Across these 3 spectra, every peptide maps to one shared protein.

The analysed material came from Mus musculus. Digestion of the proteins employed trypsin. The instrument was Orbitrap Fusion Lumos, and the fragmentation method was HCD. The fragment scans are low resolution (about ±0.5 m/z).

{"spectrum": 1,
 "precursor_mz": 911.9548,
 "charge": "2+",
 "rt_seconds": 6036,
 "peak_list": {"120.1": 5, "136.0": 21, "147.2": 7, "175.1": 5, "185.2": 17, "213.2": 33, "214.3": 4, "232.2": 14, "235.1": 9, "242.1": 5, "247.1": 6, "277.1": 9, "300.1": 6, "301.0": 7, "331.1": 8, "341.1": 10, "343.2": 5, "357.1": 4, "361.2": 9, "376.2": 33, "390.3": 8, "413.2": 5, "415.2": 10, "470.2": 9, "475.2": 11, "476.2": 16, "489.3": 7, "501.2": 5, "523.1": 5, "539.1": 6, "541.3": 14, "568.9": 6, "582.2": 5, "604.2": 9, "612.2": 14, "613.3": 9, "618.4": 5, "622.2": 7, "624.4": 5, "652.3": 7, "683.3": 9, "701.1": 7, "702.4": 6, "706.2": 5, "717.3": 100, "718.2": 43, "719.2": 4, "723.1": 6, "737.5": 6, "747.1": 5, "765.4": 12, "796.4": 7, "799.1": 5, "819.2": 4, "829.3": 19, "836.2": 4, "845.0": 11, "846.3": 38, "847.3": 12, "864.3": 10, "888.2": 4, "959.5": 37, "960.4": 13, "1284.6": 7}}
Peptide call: VLYVM(ox)ELLQNQDEGR - firm, 99%
What each peak is: 175.1 is y(1), 232.2 is y(2), 361.2 is y(3), 476.2 is y(4), 604.2 is y(5), 846.3 is y(7), 959.5 is y(8), 213.2 is b(2), 376.2 is b(3), 475.2 is b(4), 622.2 is b(5), 864.3 is b(7), 343.2 is y(3)-H2O, 829.3 is y(7)-NH3, 185.2 is a(2), 136.0 is immonium Y, 847.3 is y(7) iso1, 960.4 is y(8) iso1

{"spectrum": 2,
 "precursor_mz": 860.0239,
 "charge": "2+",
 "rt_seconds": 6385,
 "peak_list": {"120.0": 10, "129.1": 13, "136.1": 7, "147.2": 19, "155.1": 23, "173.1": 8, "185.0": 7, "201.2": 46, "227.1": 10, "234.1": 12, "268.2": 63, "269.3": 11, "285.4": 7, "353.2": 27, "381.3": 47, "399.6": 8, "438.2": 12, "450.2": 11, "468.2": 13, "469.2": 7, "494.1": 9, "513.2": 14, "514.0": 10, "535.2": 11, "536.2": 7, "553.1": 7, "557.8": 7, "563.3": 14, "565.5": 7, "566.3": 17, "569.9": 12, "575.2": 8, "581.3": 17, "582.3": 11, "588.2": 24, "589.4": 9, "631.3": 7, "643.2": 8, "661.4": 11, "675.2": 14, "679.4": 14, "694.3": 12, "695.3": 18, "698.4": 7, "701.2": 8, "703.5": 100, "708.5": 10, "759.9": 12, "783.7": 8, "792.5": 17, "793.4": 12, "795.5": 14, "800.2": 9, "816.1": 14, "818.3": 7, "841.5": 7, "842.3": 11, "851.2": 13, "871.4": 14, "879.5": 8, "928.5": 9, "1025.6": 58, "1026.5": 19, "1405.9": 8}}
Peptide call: SLLPGLLPGPADKLISK - firm, 99%
What each peak is: 147.2 is y(1), 234.1 is y(2), 588.2 is y(5), 871.4 is y(8), 928.5 is y(9), 1025.6 is y(10), 513.2 is y(10)++, 569.9 is y(11)++, 1405.9 is y(14), 759.9 is y(15)++, 201.2 is b(2), 468.2 is b(5), 581.3 is b(6), 694.3 is b(7), 129.1 is y(1)-H2O, 450.2 is b(5)-H2O, 563.3 is b(6)-H2O, 173.1 is a(2), 553.1 is a(6), 703.5 is y(6) or y(14)++, 851.2 is prec-H2O++, 589.4 is y(5) iso1, 1026.5 is y(10) iso1

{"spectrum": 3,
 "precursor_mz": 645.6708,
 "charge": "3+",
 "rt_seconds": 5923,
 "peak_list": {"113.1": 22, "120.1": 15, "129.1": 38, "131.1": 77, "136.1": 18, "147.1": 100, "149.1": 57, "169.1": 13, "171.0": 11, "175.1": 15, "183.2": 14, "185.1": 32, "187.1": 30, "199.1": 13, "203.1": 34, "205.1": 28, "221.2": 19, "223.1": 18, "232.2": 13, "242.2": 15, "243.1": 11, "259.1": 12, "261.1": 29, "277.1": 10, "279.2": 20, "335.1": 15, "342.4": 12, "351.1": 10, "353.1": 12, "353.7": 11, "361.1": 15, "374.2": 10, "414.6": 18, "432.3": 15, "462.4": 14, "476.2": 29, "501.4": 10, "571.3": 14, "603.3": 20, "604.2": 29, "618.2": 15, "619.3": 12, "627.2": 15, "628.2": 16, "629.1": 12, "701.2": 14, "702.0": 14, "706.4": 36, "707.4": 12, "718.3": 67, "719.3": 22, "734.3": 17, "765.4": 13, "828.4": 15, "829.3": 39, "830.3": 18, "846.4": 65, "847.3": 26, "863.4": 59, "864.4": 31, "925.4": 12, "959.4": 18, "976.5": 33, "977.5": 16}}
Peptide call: KVLYVMELLQNQDEGR - firm, 99%
What each peak is: 175.1 is y(1), 232.2 is y(2), 361.1 is y(3), 476.2 is y(4), 604.2 is y(5), 718.3 is y(6), 846.4 is y(7), 959.4 is y(8), 603.3 is b(5), 734.3 is b(6), 863.4 is b(7), 432.3 is b(7)++, 976.5 is b(8), 701.2 is y(6)-NH3, 829.3 is y(7)-NH3, 706.4 is a(6), 136.1 is immonium Y, 719.3 is y(6) iso1, 830.3 is y(7)-NH3 iso1, 847.3 is y(7) iso1, 864.4 is b(7) iso1, 977.5 is b(8) iso1

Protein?
Enhancer of mRNA-decapping protein 4 (Edc4, Q3UJB9).

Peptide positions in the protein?
KVLYVMELLQNQDEGR (429-444), VLYVMELLQNQDEGR (430-444), SLLPGLLPGPADKLISK (683-699).

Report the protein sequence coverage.
Coverage = 33/1406 residues = 2%.